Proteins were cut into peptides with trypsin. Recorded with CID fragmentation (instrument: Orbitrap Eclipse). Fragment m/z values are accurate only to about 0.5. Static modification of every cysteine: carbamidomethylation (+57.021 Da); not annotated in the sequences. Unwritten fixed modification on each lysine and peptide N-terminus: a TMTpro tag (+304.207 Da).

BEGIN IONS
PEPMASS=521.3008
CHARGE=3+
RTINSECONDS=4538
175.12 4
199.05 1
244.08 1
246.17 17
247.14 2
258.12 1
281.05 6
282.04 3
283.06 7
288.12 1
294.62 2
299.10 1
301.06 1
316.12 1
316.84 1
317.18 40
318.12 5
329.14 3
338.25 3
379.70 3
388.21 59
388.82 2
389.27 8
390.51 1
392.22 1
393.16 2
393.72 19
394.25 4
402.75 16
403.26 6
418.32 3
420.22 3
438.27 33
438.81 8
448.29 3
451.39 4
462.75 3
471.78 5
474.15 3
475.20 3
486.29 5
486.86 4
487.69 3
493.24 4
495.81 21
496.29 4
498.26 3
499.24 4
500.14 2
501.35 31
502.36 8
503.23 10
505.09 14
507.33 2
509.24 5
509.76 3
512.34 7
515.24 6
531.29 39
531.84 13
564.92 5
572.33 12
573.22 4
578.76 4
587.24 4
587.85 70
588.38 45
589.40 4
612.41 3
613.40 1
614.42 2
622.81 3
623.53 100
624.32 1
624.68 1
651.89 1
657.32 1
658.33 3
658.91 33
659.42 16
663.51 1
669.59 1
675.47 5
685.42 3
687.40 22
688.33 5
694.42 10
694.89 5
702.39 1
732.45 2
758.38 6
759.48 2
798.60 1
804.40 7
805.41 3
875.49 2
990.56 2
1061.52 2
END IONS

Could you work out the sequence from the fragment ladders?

The precursor has m/z 521.3008 and charge 3+, which gives a neutral mass of 1560.881 Da.

Stepping through the y ions from the C-terminus, beginning from water plus a proton (19.018):
y1 175.12: +156.10 = R
y2 246.17: +71.05 = A
y3 317.18: +71.01 = A
y4 388.21: +71.03 = A
y5 501.35: +113.14 = L/I
y6 572.33: +70.98 = A
y7 687.40: +115.07 = D
y8 758.38: +70.98 = A
What is left from the last y ion to MH+: 803.51 = residues left unassigned

Start at 1.007 (a proton) and follow the b series from the N-terminus:
b1 418.32: +417.31 = L/I with the terminal +304.21
b3 588.38: +170.06 = tentatively A + V, or G + L/I, order unknown
b4 675.47: +87.09 = S
b5 804.40: +128.93 = E
b6 875.49: +71.09 = A
b7 990.56: +115.07 = D
b8 1061.52: +70.96 = A

Reading, N- to C-terminus: L<gap 170.06>SEADALAAAR (unresolved stretches are given as masses). Read L as L or I.

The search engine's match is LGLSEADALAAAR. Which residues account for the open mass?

The gap of 170.06 is GL, calculated 170.106.
Total: 1560.880 Da calculated, 1560.881 Da from the precursor.

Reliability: high
Annotation:
m/z 175.12: y1
m/z 246.17: y2
m/z 317.18: y3
m/z 379.70: y8^2
m/z 388.21: y4
m/z 402.75: b5^2
m/z 418.32: b1
m/z 438.27: b6^2
m/z 495.81: b7^2
m/z 501.35: y5
m/z 502.36: y5 M+1
m/z 531.29: b8^2
m/z 572.33: y6
m/z 573.22: y6 M+1
m/z 587.85: b9^2
m/z 588.38: b3
m/z 589.40: b3 M+1
m/z 623.53: b10^2
m/z 658.91: b11^2
m/z 675.47: b4
m/z 687.40: y7
m/z 688.33: y7 M+1
m/z 694.42: b12^2
m/z 758.38: y8
m/z 759.48: y8 M+1
m/z 804.40: b5
m/z 805.41: b5 M+1
m/z 875.49: b6
m/z 990.56: b7
m/z 1061.52: b8